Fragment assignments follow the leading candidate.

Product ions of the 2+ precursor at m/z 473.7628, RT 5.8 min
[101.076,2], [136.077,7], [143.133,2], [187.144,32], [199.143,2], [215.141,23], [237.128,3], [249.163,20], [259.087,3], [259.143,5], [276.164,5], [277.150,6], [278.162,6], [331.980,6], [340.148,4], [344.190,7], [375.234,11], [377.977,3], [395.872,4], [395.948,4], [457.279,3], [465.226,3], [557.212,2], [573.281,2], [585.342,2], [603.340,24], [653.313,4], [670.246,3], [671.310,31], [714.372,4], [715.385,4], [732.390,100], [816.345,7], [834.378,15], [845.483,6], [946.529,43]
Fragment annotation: y(2) +TR 276.164, y(3) +V 375.234, y(5) +EV 603.340, y(6) +E 732.390, y(7) +L 845.483, b(2) +TL 215.141, y(2)-NH3 259.143, y(4)-NH3 457.279, y(5)-H2O 585.342, y(6)-H2O 714.372, a(2) 187.144, int(VV) 199.143
Ranking:
* TLEEVVTR (confidence 0.99)
Formula: C40H71N11O15; Intensity explained: 54%; Backbone bonds with an ion: 5 of 7; Protein match: aldehyde dehydrogenase (NAD(+)) (LOC127367446, A0A8C4I7D7); Location: 466-473; Measured neutral mass: 945.511 Da; Residues whose order the peaks leave open: E4-V5, T7-R8

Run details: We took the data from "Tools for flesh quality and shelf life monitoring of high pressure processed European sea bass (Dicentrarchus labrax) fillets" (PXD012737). Source species: Dicentrarchus labrax. Sample conditions: run type: pooled QC. Digest: trypsin. MS instrument: TripleTOF 5600.